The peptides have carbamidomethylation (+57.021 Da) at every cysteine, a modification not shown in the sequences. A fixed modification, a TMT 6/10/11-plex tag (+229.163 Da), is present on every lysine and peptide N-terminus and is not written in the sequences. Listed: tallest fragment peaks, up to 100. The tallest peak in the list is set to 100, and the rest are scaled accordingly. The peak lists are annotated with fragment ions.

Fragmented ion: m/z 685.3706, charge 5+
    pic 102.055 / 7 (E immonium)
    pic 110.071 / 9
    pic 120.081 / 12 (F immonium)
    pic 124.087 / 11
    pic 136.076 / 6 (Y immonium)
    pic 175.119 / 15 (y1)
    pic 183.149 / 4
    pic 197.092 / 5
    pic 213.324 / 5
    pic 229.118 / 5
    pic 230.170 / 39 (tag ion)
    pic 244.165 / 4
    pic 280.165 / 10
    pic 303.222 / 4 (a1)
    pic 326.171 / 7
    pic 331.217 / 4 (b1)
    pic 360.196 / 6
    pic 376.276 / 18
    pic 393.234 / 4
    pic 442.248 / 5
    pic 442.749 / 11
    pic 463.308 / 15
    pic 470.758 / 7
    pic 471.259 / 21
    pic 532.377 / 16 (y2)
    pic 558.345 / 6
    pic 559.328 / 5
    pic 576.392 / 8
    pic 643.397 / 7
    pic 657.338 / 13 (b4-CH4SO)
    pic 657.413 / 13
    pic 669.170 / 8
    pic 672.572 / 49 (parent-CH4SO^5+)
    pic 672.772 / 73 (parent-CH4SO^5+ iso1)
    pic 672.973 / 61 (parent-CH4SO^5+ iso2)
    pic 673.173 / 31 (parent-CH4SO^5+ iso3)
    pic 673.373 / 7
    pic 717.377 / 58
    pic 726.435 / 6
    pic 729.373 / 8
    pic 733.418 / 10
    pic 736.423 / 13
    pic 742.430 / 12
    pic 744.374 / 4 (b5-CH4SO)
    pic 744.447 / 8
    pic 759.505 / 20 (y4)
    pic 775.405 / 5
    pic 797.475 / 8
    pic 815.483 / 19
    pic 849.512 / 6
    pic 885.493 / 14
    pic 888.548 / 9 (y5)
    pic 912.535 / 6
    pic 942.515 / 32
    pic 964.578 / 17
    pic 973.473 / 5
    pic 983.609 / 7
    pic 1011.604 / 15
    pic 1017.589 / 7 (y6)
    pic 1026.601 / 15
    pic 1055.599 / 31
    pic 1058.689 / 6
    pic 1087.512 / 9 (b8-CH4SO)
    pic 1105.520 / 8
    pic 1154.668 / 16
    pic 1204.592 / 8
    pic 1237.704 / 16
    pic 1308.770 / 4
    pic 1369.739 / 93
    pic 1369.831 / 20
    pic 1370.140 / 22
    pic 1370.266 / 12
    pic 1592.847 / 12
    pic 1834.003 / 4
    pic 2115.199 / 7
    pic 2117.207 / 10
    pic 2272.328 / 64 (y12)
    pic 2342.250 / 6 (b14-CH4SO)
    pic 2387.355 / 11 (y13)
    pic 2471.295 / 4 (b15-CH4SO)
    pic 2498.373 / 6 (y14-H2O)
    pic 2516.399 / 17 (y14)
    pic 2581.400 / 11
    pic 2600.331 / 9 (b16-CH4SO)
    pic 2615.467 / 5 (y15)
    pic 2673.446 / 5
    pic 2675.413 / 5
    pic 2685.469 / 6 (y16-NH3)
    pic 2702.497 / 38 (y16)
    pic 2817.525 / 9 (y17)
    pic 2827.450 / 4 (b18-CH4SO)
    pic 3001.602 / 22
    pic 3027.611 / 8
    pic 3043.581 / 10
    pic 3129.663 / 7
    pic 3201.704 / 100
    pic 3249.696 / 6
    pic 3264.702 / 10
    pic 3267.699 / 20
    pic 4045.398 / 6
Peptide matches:
1. TM[Oxidation]QDSVEDFKTKYEEEINKR 98%
Modifications: oxidation on M2; Formula: C138[13C]16H248N32[15N]4O48S; Calculated mass: 3421.8211 Da; Error: -1.3 ppm; Intensity explained: 37%; Bonds covered: 12 of 19; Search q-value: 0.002; Precursor neutral mass: 3421.817 Da; Residues whose order the peaks leave open: M2-Q3, F9-E14, I17-N18

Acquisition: Sample from Homo sapiens. Recorded for this sample: material: esophageal biopsy; multiplexed: Barrett's esophagus, paired adjacent normal and non-Barrett's control biopsies. The proteins underwent trypsin digestion. Measurements were performed with Q Exactive HF-X as the instrument. Where isotope peaks gave a fragment's charge, it was converted to its singly charged m/z.